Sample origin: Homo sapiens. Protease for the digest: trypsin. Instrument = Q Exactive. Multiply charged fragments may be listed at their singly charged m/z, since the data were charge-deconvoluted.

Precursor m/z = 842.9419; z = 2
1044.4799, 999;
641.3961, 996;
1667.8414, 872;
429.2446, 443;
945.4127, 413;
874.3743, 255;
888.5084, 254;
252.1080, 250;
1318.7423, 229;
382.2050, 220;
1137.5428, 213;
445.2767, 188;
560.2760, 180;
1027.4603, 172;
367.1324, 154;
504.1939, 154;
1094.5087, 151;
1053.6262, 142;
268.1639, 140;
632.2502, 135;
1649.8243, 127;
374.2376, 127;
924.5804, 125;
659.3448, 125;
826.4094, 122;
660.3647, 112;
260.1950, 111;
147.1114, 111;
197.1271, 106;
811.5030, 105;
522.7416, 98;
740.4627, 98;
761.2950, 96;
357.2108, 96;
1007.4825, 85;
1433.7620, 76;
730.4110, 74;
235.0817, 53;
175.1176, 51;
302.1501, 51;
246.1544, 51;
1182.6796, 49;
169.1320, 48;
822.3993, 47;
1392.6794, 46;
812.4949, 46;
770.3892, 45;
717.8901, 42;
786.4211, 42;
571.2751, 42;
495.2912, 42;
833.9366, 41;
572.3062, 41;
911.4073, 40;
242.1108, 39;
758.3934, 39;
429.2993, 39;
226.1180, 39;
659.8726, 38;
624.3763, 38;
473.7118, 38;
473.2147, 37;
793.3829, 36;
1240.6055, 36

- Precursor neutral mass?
  Taking the proton mass 1.00728 off the m/z and then multiplying by 2 gives 1683.869 Da.

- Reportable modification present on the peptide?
  No, none.

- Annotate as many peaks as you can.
  147.1114: y1 +K
260.1950: y2 +L
374.2376: y3 +N
445.2767: y4 +A
641.3961: y6 +PV
740.4627: y7 +V
811.5030: y8 +A
924.5804: y9 +I
1053.6262: y10 +E
1318.7423: y12 +HQ
659.8726: y12++
1433.7620: y13 +D
252.1080: b2 +NH
367.1324: b3 +D
504.1939: b4 +H
632.2502: b5 +Q
761.2950: b6 +E
874.3743: b7 +I
945.4127: b8 +A
473.2147: b8++
1044.4799: b9 +V
522.7416: b9++
571.2751: b10++ +P
1240.6055: b11 +V
357.2108: y3-NH3
624.3763: y6-NH3
235.0817: b2-NH3
1027.4603: b9-NH3
833.9366: p-H2O++
169.1320: int. VP-CO
197.1271: int. VP
268.1639: int. AVP
382.2050: int. PVAN
495.2912: int. PVANL
473.7118: b8++ M+1

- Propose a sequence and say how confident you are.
  NHDHQEIAVPVANLK
Assignment confidence: confident

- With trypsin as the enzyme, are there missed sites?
  None.

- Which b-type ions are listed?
  b2, b3, b4, b5, b6, b7, b8, b9, b10 and b11.